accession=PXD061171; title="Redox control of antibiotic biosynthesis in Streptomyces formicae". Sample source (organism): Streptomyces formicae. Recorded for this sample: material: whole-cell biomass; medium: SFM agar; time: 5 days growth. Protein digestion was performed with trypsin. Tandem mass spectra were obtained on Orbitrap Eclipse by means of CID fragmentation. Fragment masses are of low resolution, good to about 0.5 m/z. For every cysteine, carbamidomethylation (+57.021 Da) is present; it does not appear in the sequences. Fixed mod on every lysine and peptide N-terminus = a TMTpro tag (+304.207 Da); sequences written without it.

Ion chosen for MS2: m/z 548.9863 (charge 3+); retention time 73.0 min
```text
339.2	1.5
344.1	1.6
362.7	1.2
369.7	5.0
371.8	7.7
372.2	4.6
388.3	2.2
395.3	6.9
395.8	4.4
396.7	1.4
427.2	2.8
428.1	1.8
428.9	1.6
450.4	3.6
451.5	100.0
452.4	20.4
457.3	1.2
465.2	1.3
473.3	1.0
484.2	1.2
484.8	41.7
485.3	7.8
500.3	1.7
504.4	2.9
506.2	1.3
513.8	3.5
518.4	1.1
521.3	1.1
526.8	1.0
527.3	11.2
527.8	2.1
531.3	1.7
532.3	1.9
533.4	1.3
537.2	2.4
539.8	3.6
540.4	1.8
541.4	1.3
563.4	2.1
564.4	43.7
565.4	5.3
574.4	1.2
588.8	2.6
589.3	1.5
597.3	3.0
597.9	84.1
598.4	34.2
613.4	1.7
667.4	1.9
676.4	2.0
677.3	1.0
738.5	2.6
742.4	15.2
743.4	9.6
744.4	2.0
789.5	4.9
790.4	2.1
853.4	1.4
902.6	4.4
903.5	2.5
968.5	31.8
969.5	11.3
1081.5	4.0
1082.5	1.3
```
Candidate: AQYADDLLK (0.99)
Bonds covered: 6 of 8; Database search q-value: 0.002; Measured neutral mass: 1643.937 Da
Peak identities: 451.5 -> y1; 597.9 -> b8^2; 564.4 -> y2; 484.8 -> b6^2; 968.5 -> b6; 452.4 -> y1+i; 969.5 -> b6+i; 565.4 -> y2+i; 369.7 -> b4^2; 1081.5 -> b7; 504.4 -> b2; 427.2 -> b5^2; 738.5 -> b4; 1082.5 -> b7+i